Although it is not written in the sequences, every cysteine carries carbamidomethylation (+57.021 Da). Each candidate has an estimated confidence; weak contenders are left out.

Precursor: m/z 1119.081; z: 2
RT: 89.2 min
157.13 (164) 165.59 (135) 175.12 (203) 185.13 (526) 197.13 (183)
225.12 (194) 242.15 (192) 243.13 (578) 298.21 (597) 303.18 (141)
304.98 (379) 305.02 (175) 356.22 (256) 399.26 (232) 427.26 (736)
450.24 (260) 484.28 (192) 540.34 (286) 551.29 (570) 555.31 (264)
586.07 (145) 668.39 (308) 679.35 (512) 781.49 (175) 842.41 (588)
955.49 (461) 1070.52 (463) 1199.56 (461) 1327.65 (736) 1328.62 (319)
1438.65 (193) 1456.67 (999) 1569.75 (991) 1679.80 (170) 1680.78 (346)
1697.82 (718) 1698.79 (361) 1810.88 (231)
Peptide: ALLELQLEQEDLYQTFQR
Match probability: 99%
PTMs: none | Molecular formula: C100H157N25O33 | Theoretical neutral mass: 2236.1376 Da | Matched intensity: 86% | Order taken from the database: A1-L2
Peak labels:
* 1456.67 = y11
* 1569.75 = y12
* 427.26 = b4
* 1327.65 = y10
* 1697.82 = y13
* 298.21 = b3
* 842.41 = y6
* 243.13 = internal-LE
* 551.29 = y4
* 185.13 = b2
* 679.35 = y5
* 1070.52 = y8
* 1199.56 = y9
* 955.49 = y7
* 1680.78 = y13-NH3
* 668.39 = b6
* 540.34 = b5
* 450.24 = y3
* 356.22 = internal-LLE
* 399.26 = a4
* 1810.88 = y14
* 175.12 = y1
* 225.12 = internal-LE-H2O
* 1438.65 = y11-H2O
* 484.28 = internal-LELQ
* 242.15 = internal-LQ
* 781.49 = b7
* 1679.80 = y13-H2O
* 157.13 = a2
* 303.18 = y2

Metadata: The protease used was trypsin. Acquired on Q Exactive HF-X with HCD.